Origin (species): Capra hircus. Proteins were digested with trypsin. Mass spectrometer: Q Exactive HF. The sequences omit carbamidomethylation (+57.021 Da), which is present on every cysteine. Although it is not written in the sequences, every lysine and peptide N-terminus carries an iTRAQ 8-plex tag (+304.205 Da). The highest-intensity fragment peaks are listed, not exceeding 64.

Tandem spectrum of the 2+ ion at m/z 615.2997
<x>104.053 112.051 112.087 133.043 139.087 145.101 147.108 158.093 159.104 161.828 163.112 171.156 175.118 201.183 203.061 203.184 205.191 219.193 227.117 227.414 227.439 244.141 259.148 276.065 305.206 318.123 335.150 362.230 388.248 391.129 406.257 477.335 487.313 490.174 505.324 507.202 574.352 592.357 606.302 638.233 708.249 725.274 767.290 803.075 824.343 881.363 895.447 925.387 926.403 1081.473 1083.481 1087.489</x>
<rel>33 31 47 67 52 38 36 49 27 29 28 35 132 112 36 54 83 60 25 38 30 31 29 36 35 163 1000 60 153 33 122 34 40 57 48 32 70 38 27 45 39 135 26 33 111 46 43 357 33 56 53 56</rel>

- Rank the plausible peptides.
  TVSMGDCR (confidence 99%)

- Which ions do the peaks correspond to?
  y2	335.150
y2-NH3	318.123
y6	725.274
y1	175.118
b1	406.257
y7	824.343
b3-H2O	574.352
imm. C(cam)	133.043
y4-NH3	490.174
y1-NH3	158.093
b2	505.324
imm. R-NH3	112.087
y5	638.233
b6	895.447
b2-H2O	487.313
y6-NH3	708.249
b3	592.357
int(DC)	276.065
a2	477.335
int(SMGD)	391.129
imm. M	104.053
y4	507.202
parent-H2O(2+)	606.302